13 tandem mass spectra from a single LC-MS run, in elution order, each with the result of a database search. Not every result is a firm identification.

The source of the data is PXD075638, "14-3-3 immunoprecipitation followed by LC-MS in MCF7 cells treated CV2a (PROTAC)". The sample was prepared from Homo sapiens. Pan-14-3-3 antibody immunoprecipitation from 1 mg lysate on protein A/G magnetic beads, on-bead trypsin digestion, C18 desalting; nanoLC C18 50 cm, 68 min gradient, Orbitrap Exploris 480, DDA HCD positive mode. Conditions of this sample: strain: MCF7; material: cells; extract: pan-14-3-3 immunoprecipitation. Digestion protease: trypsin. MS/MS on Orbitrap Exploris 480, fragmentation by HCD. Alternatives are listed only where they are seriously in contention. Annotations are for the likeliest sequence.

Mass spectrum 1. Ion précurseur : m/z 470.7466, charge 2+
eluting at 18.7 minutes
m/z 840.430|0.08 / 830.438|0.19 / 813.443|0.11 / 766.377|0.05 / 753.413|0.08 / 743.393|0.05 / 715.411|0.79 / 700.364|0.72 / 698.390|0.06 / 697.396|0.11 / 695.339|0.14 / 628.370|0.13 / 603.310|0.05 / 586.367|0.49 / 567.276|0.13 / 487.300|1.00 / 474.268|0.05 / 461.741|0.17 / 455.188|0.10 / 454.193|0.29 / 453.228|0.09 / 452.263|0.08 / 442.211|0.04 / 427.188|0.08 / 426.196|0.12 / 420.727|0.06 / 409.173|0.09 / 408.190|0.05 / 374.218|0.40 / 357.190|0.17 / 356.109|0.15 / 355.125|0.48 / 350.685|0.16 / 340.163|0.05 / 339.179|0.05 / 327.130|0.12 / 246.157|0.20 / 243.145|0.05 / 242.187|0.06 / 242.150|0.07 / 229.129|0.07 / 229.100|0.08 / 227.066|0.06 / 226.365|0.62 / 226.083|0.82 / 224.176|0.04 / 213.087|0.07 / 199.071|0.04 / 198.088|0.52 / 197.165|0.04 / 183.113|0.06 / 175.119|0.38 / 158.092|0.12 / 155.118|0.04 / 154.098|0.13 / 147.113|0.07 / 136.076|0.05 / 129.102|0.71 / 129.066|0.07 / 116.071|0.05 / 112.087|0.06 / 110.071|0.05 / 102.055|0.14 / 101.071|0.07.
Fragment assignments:
a1	101.071
imm E	102.055
imm R-NH3	112.087
y1-NH3	158.092
y1	175.119
a2	198.088
internal-D[-18.0106]E-CO	199.071
b2	226.083
internal-D[-18.0106]E	227.066
y2-NH3	229.129
internal-LQ	242.150
y2	246.157
a3	327.130
b3	355.125
y3-NH3	357.190
y3	374.218
a4	426.196
b4	454.193
precursor-H2O(2+)	461.741
y4	487.300
b5	567.276
y5	586.367
b6	695.339
y6-H2O	697.396
y6-NH3	698.390
y6	715.411
b7	766.377
Top hit: QD[-18.0106]EVLQAR, 0.70 / other, 0.30

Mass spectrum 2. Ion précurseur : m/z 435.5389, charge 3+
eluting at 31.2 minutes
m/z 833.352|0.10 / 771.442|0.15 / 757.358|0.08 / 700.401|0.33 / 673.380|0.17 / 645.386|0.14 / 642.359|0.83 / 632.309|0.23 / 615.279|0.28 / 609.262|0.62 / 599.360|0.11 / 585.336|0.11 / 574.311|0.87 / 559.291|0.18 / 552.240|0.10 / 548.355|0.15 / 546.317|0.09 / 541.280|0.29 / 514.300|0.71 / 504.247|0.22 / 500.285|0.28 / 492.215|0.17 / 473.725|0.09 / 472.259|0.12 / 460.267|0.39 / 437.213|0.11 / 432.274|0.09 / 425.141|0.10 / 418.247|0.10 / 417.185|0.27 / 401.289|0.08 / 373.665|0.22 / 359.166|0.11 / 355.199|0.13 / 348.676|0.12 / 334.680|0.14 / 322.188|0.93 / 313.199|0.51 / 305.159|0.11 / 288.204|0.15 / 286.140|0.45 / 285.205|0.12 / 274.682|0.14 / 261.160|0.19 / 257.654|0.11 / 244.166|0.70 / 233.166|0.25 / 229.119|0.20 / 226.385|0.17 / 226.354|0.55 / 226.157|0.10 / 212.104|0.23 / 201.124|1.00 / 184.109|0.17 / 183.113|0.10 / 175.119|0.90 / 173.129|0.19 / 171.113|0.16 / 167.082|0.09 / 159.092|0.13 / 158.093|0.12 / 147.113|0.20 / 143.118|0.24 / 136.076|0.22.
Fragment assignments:
y1-NH3	158.093
y1	175.119
a2	184.109
b2	212.104
y2-NH3	305.159
y2	322.188
b6(2+)	348.676
b3	359.166
y6(2+)	373.665
y7(2+)	417.185
internal-HGDD	425.141
y3	437.213
b4	472.259
y8(2+)	473.725
b9(2+)	492.215
b5-H2O	541.280
y4	552.240
b5	559.291
y5	609.262
y7	833.352
Top hit: QT[-18.0106]FLSHGDDFR, 0.85 / other, 0.15

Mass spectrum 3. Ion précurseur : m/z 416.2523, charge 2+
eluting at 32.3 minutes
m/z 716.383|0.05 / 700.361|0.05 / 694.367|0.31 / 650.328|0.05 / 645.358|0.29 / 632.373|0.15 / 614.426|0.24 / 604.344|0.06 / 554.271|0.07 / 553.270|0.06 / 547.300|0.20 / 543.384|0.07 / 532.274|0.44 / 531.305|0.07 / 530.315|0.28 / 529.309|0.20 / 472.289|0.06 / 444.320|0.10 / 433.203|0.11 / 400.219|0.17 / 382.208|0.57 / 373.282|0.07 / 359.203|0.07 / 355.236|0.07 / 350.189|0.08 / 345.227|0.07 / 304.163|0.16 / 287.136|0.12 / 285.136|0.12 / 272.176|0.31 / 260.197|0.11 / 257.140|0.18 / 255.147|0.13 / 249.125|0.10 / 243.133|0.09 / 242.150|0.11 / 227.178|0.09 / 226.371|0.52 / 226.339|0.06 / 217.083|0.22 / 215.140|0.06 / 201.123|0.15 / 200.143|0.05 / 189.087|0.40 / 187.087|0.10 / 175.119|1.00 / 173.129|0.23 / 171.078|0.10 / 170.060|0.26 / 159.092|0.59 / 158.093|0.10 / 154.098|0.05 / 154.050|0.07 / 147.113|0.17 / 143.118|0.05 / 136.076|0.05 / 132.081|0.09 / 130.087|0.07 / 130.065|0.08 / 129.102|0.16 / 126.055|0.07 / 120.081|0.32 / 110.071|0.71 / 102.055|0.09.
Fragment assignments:
imm E	102.055
y1-H2O	129.102
y1-NH3	130.087
y1	147.113
a2	189.087
b2	217.083
y2	260.197
y3	373.282
y4	444.320
y5	543.384
y6	614.426
Top hit: SEAVALLK with an M+1 precursor, 0.90

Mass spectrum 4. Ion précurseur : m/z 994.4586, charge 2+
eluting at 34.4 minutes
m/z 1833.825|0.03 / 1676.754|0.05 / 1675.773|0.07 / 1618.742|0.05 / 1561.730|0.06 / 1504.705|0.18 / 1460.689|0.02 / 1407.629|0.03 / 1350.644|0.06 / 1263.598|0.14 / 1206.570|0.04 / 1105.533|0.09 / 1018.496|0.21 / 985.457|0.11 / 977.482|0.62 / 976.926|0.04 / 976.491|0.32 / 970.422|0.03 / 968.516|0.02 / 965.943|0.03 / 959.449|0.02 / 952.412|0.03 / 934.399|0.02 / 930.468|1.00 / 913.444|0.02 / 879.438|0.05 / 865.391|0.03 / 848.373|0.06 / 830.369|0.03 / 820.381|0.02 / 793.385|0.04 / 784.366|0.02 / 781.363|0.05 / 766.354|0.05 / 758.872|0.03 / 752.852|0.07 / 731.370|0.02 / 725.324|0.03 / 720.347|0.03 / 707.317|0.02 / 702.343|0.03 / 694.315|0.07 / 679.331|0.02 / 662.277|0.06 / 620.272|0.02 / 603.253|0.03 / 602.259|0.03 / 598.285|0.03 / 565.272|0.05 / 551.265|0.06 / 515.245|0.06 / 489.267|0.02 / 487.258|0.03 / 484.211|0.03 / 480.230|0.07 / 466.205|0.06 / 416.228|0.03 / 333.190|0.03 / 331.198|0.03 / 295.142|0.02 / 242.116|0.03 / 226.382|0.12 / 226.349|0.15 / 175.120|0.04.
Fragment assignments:
y1	175.120
b3	242.116
b4-H2O	295.142
b7-H2O	466.205
b7	484.211
y4	565.272
b9-H2O	620.272
y5	694.315
b10-H2O	707.317
b10	725.324
y14(2+)	752.852
y15(2+)	781.363
y6	793.385
b12-H2O	865.391
b13-H2O	952.412
y20(2+)	965.943
b13	970.422
precursor-H2O(2+)	985.457
y8	1018.496
y9	1105.533
y10	1206.570
y11	1263.598
y12	1350.644
y13	1407.629
y14	1504.705
y15	1561.730
y16	1618.742
y17	1675.773
y19	1833.825
Top hit: GPSAGGGPGSGTSPQVEW[+31.9898]TAR, 0.85 / other, 0.15

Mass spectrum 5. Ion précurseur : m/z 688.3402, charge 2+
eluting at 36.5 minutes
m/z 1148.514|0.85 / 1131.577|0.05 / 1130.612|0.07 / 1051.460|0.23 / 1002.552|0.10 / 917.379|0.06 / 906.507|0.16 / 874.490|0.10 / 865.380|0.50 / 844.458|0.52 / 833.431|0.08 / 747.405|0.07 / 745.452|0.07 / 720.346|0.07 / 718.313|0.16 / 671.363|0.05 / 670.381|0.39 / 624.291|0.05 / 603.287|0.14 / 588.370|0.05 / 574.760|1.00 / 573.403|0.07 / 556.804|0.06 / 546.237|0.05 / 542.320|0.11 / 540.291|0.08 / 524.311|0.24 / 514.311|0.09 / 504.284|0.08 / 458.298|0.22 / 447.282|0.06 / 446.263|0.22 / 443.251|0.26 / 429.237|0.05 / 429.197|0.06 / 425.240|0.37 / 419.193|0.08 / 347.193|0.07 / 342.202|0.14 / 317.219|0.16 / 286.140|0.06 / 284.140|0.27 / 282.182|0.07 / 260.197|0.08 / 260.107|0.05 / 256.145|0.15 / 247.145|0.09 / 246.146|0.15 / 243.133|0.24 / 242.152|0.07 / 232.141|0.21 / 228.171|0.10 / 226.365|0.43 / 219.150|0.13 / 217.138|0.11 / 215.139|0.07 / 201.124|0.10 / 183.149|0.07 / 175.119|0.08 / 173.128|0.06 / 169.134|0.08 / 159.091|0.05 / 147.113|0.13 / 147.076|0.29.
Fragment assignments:
imm W	159.091
y1	175.119
b2	228.171
y2	232.141
internal-PWFD	546.237
y9(2+)	574.760
y5	603.287
y10(2+)	624.291
y6	718.313
y7	865.380
y8	1051.460
y9	1148.514
Top hit: KVPWFDQQN[+0.9840]GR, 0.85 / KVPWFDQ[+0.9840]QNGR, 0.10 / KVPWFDQQ[+0.9840]NGR, 0.05
These differ only in where the modification sits.

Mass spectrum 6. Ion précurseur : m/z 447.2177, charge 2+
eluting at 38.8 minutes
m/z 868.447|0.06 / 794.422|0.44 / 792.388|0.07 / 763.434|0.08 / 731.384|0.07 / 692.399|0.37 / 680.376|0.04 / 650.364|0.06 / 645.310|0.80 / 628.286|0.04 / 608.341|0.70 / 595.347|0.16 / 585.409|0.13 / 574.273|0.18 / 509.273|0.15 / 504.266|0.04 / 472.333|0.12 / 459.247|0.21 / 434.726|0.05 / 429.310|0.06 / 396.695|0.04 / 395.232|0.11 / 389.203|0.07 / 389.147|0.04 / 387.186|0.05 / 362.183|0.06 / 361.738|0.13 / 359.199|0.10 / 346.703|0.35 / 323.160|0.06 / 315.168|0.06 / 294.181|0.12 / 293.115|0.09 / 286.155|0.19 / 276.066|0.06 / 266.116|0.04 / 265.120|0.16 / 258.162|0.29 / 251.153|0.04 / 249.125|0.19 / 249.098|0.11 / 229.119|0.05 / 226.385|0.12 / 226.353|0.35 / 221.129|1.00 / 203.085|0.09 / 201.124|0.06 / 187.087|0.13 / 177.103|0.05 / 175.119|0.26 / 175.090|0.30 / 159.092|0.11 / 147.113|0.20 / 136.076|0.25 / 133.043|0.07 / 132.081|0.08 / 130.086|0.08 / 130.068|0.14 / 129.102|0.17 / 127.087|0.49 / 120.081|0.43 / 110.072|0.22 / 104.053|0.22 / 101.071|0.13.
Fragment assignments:
imm H	110.072
imm F	120.081
y1	175.119
a2	221.129
b2	249.125
y5(2+)	323.160
y6(2+)	396.695
y3	459.247
y4	574.273
y5-NH3	628.286
y5	645.310
y6	792.388
Top hit: TFADFHR, 0.95

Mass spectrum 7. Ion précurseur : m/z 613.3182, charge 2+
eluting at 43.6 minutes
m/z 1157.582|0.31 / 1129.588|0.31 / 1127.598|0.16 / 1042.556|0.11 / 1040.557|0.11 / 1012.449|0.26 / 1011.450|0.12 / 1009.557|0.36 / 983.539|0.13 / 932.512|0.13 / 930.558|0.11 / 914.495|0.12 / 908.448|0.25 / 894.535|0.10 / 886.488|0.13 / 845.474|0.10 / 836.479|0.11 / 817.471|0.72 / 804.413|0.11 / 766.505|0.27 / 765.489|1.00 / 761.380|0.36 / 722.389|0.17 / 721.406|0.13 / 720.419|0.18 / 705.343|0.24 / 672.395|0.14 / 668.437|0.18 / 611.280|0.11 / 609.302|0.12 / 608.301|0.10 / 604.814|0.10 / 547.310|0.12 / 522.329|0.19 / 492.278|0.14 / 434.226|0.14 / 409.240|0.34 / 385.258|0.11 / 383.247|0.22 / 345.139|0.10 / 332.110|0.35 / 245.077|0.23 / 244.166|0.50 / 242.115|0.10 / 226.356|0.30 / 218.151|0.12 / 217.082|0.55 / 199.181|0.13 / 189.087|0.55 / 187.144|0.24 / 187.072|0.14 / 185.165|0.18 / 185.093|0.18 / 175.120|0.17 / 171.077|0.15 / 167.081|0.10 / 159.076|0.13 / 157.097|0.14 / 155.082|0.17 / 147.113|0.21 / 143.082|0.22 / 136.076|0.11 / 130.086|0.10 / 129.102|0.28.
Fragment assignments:
y1-H2O	129.102
y1-NH3	130.086
y1	147.113
a2	189.087
b2	217.082
y2	244.166
b3	332.110
y7(2+)	383.247
internal-PPLTL	522.329
precursor-NH3(2+)	604.814
y6	668.437
y7	765.489
y8	894.535
y9	1009.557
Top hit: SEDEPPLTLPK, 0.99

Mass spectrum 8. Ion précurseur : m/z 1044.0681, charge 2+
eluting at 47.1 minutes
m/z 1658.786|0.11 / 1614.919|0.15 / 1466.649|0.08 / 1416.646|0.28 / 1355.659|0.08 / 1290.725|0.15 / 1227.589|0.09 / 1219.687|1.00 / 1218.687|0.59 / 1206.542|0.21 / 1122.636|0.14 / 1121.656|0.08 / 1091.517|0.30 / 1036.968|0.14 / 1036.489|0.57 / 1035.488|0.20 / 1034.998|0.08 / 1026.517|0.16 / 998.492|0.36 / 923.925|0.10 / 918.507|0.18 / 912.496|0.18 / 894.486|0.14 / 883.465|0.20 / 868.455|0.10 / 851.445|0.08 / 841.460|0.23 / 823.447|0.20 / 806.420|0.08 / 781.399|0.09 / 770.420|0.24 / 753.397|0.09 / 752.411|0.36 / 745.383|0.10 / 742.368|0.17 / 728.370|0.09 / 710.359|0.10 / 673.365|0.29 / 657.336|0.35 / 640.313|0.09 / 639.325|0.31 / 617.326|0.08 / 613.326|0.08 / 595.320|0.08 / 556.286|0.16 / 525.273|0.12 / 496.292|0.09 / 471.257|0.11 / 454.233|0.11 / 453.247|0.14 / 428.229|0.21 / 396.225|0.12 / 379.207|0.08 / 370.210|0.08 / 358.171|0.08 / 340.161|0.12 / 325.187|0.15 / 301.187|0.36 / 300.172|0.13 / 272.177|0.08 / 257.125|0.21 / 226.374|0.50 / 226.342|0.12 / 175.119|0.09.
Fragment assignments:
y3	301.187
b9-NH3	851.445
b9	868.455
y12	1122.636
y13	1219.687
y14	1290.725
y17	1614.919
Top hit: AQSVSPVQAPPPGGSAQ[+0.9840]LLPGK, 0.40 / other, 0.60

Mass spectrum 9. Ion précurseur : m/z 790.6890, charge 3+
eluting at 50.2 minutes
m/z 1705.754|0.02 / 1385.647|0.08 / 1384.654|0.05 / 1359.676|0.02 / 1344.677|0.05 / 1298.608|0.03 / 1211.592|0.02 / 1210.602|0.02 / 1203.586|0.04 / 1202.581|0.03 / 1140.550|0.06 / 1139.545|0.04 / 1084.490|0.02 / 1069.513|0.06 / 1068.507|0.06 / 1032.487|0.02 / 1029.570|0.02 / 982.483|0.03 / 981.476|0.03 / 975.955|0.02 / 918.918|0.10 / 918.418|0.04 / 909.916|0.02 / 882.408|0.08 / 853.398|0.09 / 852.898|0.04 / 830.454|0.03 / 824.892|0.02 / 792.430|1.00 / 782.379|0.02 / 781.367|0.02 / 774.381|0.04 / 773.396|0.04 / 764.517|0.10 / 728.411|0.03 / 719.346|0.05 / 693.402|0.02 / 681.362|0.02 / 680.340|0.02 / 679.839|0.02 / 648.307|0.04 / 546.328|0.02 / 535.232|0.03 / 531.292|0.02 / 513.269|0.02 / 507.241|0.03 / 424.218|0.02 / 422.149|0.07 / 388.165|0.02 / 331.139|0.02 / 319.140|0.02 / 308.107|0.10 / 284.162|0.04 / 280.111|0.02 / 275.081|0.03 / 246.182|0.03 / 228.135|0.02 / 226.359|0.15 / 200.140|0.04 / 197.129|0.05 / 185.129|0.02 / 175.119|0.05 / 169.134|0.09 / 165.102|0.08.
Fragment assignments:
y2	246.182
a2	280.111
b2	308.107
b3	422.149
a4	507.241
b4	535.232
y5	546.328
y12(2+)	679.839
y12(2+) M+1	680.340
y7	830.454
y16(2+)	852.898
y17(2+)	918.418
y10	1202.581
y10 M+1	1203.586
Top hit: FC[+57.0215]NIMGSSN[+0.9840]GVDQEHFSNVVK, 0.90

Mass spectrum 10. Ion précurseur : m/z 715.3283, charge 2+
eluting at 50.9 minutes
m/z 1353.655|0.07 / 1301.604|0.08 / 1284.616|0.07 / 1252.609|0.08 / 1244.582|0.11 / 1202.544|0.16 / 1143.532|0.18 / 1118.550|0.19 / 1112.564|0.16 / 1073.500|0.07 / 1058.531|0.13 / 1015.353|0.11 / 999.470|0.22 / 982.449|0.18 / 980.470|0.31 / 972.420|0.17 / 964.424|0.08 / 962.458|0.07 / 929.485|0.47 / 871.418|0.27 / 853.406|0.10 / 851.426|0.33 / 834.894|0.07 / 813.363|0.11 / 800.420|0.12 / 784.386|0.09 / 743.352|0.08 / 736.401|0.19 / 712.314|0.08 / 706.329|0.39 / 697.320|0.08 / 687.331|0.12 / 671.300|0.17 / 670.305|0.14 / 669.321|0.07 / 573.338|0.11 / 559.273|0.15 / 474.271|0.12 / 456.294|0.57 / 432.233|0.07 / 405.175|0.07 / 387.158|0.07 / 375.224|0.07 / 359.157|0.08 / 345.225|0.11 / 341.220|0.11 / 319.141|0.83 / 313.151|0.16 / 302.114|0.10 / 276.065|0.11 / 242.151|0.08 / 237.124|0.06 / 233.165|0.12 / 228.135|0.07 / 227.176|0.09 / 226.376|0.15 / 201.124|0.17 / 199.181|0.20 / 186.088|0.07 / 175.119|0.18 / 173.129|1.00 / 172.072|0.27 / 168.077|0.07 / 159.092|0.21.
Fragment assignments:
b2-H2O	168.077
y1	175.119
b2	186.088
y3	345.225
y4	474.271
y5	573.338
precursor-H2O(2+)	706.329
y6	736.401
y7	851.426
y8-H2O	962.458
y8	980.470
y9	1143.532
y10	1244.582
y11	1301.604
Top hit: QGTYEDYVEGLR, 0.90

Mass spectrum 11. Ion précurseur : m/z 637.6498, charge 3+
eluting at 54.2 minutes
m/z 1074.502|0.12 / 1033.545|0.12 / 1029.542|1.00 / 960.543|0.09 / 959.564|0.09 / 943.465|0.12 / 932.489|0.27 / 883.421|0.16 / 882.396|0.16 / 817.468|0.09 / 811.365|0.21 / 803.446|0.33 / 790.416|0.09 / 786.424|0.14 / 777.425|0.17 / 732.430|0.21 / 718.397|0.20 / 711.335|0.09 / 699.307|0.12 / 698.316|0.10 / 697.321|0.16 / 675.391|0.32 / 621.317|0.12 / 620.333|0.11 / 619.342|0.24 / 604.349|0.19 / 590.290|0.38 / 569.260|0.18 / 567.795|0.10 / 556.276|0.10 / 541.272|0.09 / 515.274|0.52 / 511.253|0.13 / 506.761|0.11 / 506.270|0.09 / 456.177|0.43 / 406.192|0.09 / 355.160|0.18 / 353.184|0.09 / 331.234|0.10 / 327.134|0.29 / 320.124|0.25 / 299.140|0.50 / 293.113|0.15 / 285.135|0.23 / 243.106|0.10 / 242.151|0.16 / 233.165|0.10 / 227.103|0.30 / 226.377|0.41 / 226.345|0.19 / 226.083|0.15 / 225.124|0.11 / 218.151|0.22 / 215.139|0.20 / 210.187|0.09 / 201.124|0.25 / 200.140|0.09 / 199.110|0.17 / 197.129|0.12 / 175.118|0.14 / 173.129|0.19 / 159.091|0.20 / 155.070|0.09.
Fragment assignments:
internal-PE-CO	199.110
y2-H2O	200.140
y2-NH3	201.124
y2	218.151
internal-PE	227.103
internal-IQ	242.151
internal-YE	293.113
a2	299.140
b2	327.134
y3	331.234
internal-PEQ	355.160
b3	456.177
y9-H2O(2+)	506.270
y9-NH3(2+)	506.761
y9(2+)	515.274
b4	569.260
y5	604.349
y6	675.391
b5	697.321
y7-NH3	786.424
y7	803.446
b6	811.365
b7	882.396
y8	932.489
y9	1029.542
Top hit: YYEIQNAPEQAC[+57.0215]LLAK, 0.99

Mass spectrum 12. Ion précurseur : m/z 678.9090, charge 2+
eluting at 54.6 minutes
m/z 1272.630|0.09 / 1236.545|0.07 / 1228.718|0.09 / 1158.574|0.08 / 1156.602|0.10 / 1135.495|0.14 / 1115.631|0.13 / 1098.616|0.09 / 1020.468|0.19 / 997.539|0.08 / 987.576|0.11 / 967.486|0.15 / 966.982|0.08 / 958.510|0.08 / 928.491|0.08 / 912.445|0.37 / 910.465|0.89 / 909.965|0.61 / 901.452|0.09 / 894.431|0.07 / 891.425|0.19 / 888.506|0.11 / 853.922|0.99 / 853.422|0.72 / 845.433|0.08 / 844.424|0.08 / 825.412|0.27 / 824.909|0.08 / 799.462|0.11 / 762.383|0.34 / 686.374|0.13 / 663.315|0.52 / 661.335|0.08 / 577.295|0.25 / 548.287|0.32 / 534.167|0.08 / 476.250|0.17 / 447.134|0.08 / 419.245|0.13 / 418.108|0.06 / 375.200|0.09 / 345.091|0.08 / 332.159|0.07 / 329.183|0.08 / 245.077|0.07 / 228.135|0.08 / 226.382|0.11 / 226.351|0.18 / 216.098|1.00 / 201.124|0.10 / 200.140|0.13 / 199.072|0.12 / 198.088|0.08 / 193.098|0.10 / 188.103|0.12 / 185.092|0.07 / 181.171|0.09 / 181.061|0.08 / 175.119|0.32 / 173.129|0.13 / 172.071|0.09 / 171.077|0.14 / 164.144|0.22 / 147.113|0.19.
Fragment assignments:
y1	147.113
y8	888.506
y9	987.576
y10-NH3	1098.616
y10	1115.631
y11	1228.718
Top hit: KLQVDALIDTIK, 0.75 / other, 0.25

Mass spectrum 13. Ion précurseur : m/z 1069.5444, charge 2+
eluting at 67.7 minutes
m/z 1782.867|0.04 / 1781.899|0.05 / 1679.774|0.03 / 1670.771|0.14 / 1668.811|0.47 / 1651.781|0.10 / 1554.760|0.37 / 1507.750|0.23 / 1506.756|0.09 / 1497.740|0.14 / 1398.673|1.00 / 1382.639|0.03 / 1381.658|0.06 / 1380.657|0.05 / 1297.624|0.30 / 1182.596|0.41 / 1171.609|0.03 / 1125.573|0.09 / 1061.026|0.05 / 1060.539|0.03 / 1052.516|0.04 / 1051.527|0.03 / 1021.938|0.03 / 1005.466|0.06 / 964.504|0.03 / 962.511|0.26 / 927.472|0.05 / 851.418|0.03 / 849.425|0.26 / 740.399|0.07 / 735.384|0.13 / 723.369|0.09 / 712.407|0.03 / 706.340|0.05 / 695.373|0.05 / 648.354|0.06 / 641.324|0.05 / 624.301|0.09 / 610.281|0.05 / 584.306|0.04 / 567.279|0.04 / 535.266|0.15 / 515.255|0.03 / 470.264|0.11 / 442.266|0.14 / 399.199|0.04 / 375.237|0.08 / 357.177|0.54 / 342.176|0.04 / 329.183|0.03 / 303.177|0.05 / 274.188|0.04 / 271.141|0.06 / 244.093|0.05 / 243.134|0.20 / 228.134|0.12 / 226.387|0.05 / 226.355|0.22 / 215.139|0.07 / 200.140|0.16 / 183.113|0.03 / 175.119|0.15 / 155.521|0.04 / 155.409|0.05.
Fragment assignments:
y1	175.119
internal-NI-CO	200.140
a2	215.139
internal-NI	228.134
b2	243.134
internal-EN	244.093
internal-NGV	271.141
y2	274.188
a3	329.183
internal-NIN	342.176
b3	357.177
y3	375.237
internal-NING	399.199
a4	442.266
b4	470.264
y4	535.266
b5-NH3	567.279
b5	584.306
b6-NH3	624.301
b6	641.324
y5	648.354
b7-NH3	723.369
y6	735.384
b7	740.399
y7	849.425
y8	962.511
precursor-NH3(2+)	1061.026
y9	1125.573
y10	1182.596
y11	1297.624
y12-H2O	1380.657
y12-H2O M+1	1381.658
y12	1398.673
y13	1497.740
y14	1554.760
y15-NH3	1651.781
y15	1668.811
y16	1781.899
Top hit: LENINGVTDGYLNSLC[+57.0215]TVR, 0.90